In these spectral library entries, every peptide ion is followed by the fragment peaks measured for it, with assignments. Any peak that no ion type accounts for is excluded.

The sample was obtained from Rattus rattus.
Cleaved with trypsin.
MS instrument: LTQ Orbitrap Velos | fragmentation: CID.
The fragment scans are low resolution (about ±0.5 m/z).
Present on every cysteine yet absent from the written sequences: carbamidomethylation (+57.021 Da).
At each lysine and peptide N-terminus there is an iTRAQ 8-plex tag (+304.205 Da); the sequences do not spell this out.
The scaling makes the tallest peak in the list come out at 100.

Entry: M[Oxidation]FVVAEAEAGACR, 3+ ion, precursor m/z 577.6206
335.28 12 y2+
349.80 4 b3++
406.25 22 y3+
434.85 10 b5++
452.30 7 b1+
463.22 100 y4+
464.21 12 y4+ M+1
467.64 2 y9++
499.33 25 b6++
534.38 48 y5+
535.23 12 y5+ M+1
599.38 58 b2+ or b8++
634.92 56 b9++
663.38 49 y6+ or b10++
698.55 25 b3+
699.39 6 b3+ M+1
734.40 11 y7+
735.40 2 y7+ M+1
779.03 3 b12++
797.50 21 b4+
798.46 4 b4+ M+1
863.52 5 y8+
868.52 10 b5+
869.61 2 b5+ M+1
934.40 3 y9+
997.54 13 b6+
998.57 3 b6+ M+1
1033.60 2 y10+
1068.65 3 b7+
Assignment confidence: almost certain, 99%

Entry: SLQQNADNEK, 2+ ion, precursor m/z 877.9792
392.32 24 b1+
451.34 43 y1+
633.39 35 b3+
673.42 21 y9-H2O++
694.43 68 y3+
695.49 24 y3+ M+1
761.49 23 b4+
946.57 25 b6+
994.57 28 y6+
1061.59 100 b7+
1062.56 34 b7+ M+1
1105.57 20 y7-NH3+
1304.60 39 b9+
1305.65 29 b9+ M+1
1363.67 20 y9+
Assignment confidence: almost certain, 99%

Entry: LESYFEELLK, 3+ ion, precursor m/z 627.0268
418.31 6 b1+
451.38 100 y1+
452.34 9 y1+ M+1
537.37 4 b6++
546.37 2 y2-H2O+
547.38 9 b2+
564.43 57 y2+
565.41 9 y2+ M+1
658.57 57 b8++
677.57 6 y3+
715.09 26 b9++
797.51 16 b4+
798.57 4 b4+ M+1
806.70 3 y4+
944.65 11 b5+
945.64 4 b5+ M+1
1073.60 6 b6+
1202.64 31 b7+
1203.65 10 b7+ M+1
1315.72 8 b8+
1316.67 4 b8+ M+1
Assignment confidence: almost certain, 99%

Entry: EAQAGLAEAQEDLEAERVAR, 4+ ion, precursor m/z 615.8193
352.88 16 b4++
381.45 14 b5++
434.34 15 b1+
437.95 21 b6++
472.48 5 y8++
473.45 21 b7++
505.31 8 b2+
529.92 17 y9++ or y14+++
537.94 11 b8++
567.59 9 y15+++
633.41 20 b3+
634.41 5 b3+ M+1
658.63 36 y11++
694.13 55 y12++
704.46 9 b4+
758.68 87 y13++
761.49 46 b5+
762.49 16 b5+ M+1
794.19 100 y14++
850.73 16 y15++
874.60 18 b6+
875.56 5 b6+ M+1
879.30 46 y16++
914.78 23 y17++
Assignment confidence: almost certain, 99%